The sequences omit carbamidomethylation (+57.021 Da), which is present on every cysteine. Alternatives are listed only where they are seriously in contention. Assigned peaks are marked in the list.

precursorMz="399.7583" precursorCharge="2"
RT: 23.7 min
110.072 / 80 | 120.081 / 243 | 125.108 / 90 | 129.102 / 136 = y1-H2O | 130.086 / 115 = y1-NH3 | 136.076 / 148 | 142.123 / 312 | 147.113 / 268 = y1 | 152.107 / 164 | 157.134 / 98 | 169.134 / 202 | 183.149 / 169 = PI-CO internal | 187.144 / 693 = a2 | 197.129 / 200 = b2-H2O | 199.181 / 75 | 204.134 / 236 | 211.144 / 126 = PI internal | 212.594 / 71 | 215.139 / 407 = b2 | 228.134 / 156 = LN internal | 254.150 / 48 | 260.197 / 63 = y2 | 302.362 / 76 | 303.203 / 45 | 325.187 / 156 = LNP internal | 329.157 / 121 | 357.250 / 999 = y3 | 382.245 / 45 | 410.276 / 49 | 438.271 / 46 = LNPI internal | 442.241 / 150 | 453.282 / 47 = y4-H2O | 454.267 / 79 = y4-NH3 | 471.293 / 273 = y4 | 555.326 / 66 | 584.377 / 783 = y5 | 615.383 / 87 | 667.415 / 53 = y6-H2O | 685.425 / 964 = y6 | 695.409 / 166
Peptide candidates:
  LTLNPIK - 99%
Mods: none
Formula: C37H67N9O10
Calculated mass: 797.5011 Da
Error: +1.2 ppm
Backbone bonds with an ion: 6 of 6
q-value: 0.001
Observed mass: 797.502 Da
Residues whose order the peaks leave open: none

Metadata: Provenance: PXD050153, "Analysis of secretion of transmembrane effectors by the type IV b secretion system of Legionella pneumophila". The biological source of the sample is Legionella pneumophila. Proteins were proteolysed with trypsin. The peptide ions were fragmented by HCD; the mass spectrometer was Q Exactive.